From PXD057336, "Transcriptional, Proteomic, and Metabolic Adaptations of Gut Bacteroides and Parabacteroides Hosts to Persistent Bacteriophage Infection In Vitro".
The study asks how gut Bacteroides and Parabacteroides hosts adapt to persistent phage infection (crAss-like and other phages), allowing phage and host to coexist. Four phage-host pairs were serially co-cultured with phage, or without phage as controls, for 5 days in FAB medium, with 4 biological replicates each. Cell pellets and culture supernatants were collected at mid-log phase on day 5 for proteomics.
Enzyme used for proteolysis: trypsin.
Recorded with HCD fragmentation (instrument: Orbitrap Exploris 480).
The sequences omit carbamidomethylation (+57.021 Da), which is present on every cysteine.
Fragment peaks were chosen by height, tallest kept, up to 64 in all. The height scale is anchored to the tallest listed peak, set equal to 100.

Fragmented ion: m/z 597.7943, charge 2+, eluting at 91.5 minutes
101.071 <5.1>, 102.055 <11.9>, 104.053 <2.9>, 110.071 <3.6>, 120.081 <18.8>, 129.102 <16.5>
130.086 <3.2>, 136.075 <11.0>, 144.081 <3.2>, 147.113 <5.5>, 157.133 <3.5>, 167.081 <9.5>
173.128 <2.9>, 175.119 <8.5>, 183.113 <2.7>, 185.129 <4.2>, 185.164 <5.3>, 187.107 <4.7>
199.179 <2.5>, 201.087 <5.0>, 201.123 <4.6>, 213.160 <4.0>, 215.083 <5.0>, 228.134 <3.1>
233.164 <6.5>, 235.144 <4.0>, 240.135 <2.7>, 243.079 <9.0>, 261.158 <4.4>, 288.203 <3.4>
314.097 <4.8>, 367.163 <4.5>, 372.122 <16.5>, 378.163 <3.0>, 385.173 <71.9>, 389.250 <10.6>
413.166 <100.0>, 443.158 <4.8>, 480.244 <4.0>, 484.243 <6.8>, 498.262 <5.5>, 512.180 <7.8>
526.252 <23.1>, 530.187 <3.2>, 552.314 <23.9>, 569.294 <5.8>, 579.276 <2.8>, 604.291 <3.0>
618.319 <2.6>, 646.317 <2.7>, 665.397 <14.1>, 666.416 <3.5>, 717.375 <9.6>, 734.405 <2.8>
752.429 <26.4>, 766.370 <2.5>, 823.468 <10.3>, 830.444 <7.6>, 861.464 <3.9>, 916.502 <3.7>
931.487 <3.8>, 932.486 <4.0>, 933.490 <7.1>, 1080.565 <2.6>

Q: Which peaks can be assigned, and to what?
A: 752.429 [y(6)], 552.314 [y(4)], 372.122 [b(3)], 665.397 [y(5)], 102.055 [imm(E)], 136.075 [imm(Y)], 389.250 [y(3)], 823.468 [y(7)], 243.079 [b(2)], 175.119 [y(1)], 512.180 [b(5)-H2O], 101.071 [imm(Q)], 215.083 [a(2)], 443.158 [b(4)], 288.203 [y(2)], 530.187 [b(5)], 104.053 [imm(M)]

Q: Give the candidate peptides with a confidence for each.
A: (-17.03)-QMEASLYTLR (99%)

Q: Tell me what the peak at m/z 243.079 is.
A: The ion b(2) accounts for m/z 243.079: the first 2 residues (QM), charge 1+.

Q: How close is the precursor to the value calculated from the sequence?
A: Since the calculated m/z is 597.7948, the error works out to -0.8 ppm.

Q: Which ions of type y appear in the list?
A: y1, y2, y3, y4, y5, y6 and y7.

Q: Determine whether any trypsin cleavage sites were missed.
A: None present.